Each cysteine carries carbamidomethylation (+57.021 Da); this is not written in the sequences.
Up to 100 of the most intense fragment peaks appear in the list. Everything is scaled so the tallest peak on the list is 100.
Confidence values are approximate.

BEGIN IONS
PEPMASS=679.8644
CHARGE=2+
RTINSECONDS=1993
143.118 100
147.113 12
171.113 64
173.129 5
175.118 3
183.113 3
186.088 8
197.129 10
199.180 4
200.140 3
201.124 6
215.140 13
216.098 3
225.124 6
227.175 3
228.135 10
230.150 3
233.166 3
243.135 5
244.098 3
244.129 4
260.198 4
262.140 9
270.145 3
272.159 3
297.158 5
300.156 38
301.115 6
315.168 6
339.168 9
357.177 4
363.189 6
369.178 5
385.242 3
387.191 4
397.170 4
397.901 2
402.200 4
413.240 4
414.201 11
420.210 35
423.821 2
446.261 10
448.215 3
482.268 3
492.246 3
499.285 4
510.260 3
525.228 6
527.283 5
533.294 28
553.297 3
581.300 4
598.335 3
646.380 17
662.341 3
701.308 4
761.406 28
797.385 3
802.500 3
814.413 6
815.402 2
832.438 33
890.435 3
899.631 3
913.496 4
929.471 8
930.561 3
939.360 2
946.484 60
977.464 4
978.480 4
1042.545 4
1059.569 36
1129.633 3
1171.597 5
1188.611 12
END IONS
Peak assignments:
mz,ion
147.113,y1
262.140,y2
363.189,y3
420.210,y4
533.294,y5
646.380,y6
761.406,y7
832.438,y8
946.484,y9
1059.569,y10
1188.611,y11
171.113,b2
300.156,b3
413.240,b4
527.283,b5
244.129,y2-H2O
402.200,y4-H2O
1042.545,y10-NH3
510.260,b5-NH3
581.300,b6-NH3
143.118,a2
272.159,a3
385.242,a4
499.285,a5
186.088,int. NA
199.180,int. IL-CO
200.140,int. LN-CO
215.140,int. LE-CO
225.124,int. LE-H2O
227.175,int. IL
228.135,int. LN
243.135,int. LE
301.115,int. NAD
339.168,int. ELN-H2O
357.177,int. ELN
387.191,int. LGTD
414.201,int. LNAD
Peptide candidates: {"GLELNADILGTDK": "confident"}
Calculated monoisotopic mass: 1357.7089 Da
Share of listed intensity explained: 79%
Backbone bonds with an ion: 11 of 12
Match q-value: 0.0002
Specificity: one end was not made by the enzyme
Order taken from the database: G1-L2

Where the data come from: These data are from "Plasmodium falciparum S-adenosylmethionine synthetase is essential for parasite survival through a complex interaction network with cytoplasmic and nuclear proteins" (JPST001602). Conditions of this sample: organism: Plasmodium falciparum; strain: NF54; extract: streptavidin pull-down of biotinylated proteins; method: nanoLC-MS/MS Orbitrap Exploris 480 DDA positive mode. Protease: trypsin. Peptides were fragmented with HCD.